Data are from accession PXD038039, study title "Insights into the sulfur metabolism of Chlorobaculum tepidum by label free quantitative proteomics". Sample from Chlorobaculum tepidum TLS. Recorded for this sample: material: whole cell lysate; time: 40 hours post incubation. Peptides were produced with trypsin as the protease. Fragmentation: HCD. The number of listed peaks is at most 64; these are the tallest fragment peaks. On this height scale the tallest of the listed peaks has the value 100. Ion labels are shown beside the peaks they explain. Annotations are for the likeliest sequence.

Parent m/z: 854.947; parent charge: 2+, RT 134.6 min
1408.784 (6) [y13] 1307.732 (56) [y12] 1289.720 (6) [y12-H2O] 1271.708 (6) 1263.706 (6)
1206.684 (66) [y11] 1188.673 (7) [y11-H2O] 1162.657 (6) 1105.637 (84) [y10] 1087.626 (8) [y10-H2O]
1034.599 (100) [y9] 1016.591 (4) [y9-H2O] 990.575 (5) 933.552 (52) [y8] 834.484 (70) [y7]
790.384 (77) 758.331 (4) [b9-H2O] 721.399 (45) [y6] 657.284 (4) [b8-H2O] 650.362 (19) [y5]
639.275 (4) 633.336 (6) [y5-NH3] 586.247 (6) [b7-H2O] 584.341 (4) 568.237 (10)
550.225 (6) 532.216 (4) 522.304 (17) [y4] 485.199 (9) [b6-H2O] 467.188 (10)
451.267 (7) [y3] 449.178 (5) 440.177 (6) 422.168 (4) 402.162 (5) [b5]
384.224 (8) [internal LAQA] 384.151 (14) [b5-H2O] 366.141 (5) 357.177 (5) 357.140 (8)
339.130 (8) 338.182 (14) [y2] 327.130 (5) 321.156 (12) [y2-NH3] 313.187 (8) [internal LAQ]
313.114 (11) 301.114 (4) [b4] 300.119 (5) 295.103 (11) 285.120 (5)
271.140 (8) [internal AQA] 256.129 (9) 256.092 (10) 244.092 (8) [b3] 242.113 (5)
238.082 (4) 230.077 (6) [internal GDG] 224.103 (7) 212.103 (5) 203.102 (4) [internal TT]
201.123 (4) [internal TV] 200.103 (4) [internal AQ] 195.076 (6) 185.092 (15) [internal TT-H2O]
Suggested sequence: AGDGTTTATVLAQAIYR [almost certain, 99%]
Elemental formula: C73H121N21O26; Bonds covered: 13 of 16; Protein: Chaperonin GroEL (groEL, Q8KF02); Specificity: one end was not made by the enzyme; Residues whose order the peaks leave open: A1-D3, Y16-R17